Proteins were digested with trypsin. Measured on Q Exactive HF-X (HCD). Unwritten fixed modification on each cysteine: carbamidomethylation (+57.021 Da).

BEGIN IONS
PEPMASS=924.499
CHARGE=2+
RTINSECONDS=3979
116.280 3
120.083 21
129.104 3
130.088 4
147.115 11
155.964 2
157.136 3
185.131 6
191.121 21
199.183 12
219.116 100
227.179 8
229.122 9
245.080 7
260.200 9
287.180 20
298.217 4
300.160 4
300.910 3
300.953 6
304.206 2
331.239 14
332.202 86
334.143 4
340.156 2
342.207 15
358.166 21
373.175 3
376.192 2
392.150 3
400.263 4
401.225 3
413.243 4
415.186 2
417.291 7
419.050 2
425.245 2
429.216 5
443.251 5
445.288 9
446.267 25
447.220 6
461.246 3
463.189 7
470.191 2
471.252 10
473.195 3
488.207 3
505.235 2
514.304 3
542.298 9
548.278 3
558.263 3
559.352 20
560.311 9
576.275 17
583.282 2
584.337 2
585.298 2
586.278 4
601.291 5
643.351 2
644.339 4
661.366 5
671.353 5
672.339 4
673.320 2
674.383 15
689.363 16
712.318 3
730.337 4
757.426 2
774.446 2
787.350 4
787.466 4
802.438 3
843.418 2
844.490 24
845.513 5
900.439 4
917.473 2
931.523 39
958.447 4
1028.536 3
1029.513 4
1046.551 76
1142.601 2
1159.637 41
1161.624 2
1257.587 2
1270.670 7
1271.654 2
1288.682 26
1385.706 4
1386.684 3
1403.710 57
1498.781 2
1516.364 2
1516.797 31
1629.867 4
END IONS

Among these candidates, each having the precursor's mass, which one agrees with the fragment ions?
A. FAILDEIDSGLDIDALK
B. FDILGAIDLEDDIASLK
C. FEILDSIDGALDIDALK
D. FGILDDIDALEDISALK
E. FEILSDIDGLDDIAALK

Answer: A

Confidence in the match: almost certain, 99%
Assignments:
120.083: immonium F
129.104: y1-18
130.088: y1-17
147.115: y1
157.136: int. AI-28
185.131: int. AI
191.121: a2
199.183: int. IL-28
219.116: b2
227.179: int. IL
229.122: int. LD
245.080: int. DE
260.200: y2
298.217: int. AIL
300.160: int. IDA
304.206: a3
331.239: y3
332.202: b3
340.156: int. LDE-18
342.207: int. ILD
358.166: int. LDE
373.175: int. IDSG
413.243: int. AILD
415.186: int. DIDA
417.291: a4
445.288: b4
446.267: y4
471.252: int. ILDE
473.195: int. DEID
559.352: y5
560.311: b5
661.366: a6
671.353: b6-18
674.383: y6
689.363: b6
774.446: a7
787.466: y7
802.438: b7
844.490: y8
917.473: b8
931.523: y9
1028.536: y10-18
1046.551: y10
1142.601: y11-17
1159.637: y11
1270.670: y12-18
1271.654: y12-17
1288.682: y12
1385.706: y13-18
1386.684: y13-17
1403.710: y13
1498.781: y14-18
1516.797: y14
1629.867: y15